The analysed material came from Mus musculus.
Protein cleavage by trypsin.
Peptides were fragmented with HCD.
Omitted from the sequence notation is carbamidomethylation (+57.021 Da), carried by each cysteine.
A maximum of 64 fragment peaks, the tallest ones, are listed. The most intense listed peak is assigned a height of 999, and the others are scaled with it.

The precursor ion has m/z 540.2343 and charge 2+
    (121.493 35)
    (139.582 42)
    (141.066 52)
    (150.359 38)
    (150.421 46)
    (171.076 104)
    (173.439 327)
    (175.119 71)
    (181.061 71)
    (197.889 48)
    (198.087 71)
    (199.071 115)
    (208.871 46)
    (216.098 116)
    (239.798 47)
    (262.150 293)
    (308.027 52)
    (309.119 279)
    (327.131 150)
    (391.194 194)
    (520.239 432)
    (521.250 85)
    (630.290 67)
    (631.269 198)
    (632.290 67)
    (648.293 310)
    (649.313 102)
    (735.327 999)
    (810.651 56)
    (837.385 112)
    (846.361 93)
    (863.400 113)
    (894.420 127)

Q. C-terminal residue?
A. R = arginine.

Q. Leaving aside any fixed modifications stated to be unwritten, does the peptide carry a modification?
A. None to report.

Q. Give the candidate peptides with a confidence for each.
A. ESQSQEESR, 0.99

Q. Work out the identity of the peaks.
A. [(175.119, "y1"), (262.150, "y2"), (391.194, "y3"), (520.239, "y4"), (648.293, "y5"), (735.327, "y6"), (863.400, "y7"), (630.290, "y5-18"), (631.269, "y5-17"), (846.361, "y7-17"), (199.071, "b2-18"), (327.131, "b3-18"), (198.087, "int(SQ-18)"), (216.098, "int(SQ)")]

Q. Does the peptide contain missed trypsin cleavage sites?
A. None.